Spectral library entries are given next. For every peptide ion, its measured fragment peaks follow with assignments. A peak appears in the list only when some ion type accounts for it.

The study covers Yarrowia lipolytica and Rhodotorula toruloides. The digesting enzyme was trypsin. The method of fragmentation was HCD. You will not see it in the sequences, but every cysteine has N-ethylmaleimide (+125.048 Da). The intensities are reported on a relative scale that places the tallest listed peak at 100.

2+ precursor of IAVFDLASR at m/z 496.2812
120.080,10 [imm F]
143.117,4 [internal AV-CO]
157.133,32 [a2]
171.113,3 [internal AV]
175.119,5 [y1]
185.128,63 [b2]
219.149,14 [internal VF-CO]
247.144,5 [internal VF]
262.151,4 [y2]
284.197,12 [b3]
333.188,10 [y3]
354.689,3 [y6(2+)]
362.171,4 [internal VFD]
404.222,6 [y7(2+)]
446.272,21 [y4]
447.224,2 [internal FDLA]
546.292,2 [b5]
561.299,44 [y5]
708.366,100 [y6]
807.434,94 [y7]
878.470,48 [y8]
Estimated confidence: 99%

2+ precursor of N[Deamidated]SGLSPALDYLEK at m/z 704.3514
129.101,4 [y1-H2O]
130.086,4 [y1-NH3]
136.074,5 [imm Y]
143.117,7 [internal GL-CO]
147.112,4 [y1]
171.111,6 [internal GL]
173.128,2 [internal LS-CO]
175.070,3 [a2]
185.054,3 [b2-H2O]
201.122,5 [internal LS]
242.075,22 [b3-H2O]
258.143,6 [y2-H2O]
260.086,15 [b3]
345.175,21 [a4]
373.170,11 [b4]
432.208,10 [a5]
442.191,15 [b5-H2O]
460.202,11 [b5]
474.754,12 [y8(2+)]
518.272,9 [y9(2+)]
552.304,5 [y4]
560.273,4 [internal PALDY]
628.291,5 [b7]
667.330,8 [y5]
695.344,13 [prec-H2O(2+)]
780.408,7 [y6]
851.447,6 [y7]
948.501,100 [y8]
1035.533,76 [y9]
1148.602,6 [y10]
1205.639,7 [y11]
Estimated confidence: 99%

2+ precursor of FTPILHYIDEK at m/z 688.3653
110.071,3 [imm H]
120.080,10 [imm F]
129.101,3 [y1-H2O]
130.086,3 [y1-NH3]
136.075,2 [imm Y]
147.112,5 [y1]
183.148,12 [internal PI-CO]
211.143,8 [internal PI]
221.127,17 [a2]
249.122,10 [b2]
258.144,11 [y2-H2O]
276.154,16 [y2]
318.181,4 [a3]
391.179,3 [y3]
459.237,3 [y7(2+)]
555.297,2 [y9-H2O(2+)]
564.307,100 [y9(2+)]
614.826,6 [y10(2+)]
624.350,3 [internal PILHY]
667.329,8 [y5]
679.362,16 [prec-H2O(2+)]
737.430,4 [internal PILHYI]
804.388,19 [y6]
917.473,20 [y7]
1030.554,7 [y8]
1100.574,9 [b9]
1127.608,40 [y9]
Estimated confidence: 99%

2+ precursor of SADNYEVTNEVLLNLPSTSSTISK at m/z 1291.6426
234.144,8 [y2]
388.142,3 [b4]
551.208,5 [b5]
622.345,6 [y6]
662.243,4 [b6-H2O]
663.222,9 [b6-NH3]
680.251,7 [b6]
723.387,5 [y7]
761.317,4 [b7-H2O]
762.300,5 [b7-NH3]
779.325,8 [b7]
810.419,4 [y8]
907.471,100 [y9]
1020.553,31 [y10]
1106.432,5 [b10-NH3]
1123.450,11 [b10]
1134.595,51 [y11]
1205.491,8 [b11-NH3]
1222.524,12 [b11]
1247.681,34 [y12]
1283.120,6 [prec-NH3(2+)]
1318.573,5 [b12-NH3]
1335.602,8 [b12]
1360.760,32 [y13]
1448.684,6 [b13]
1459.833,17 [y14]
1588.891,7 [y15]
1675.819,13 [b15]
1702.904,7 [y16]
1803.953,16 [y17]
1903.039,5 [y18]
Estimated confidence: 99%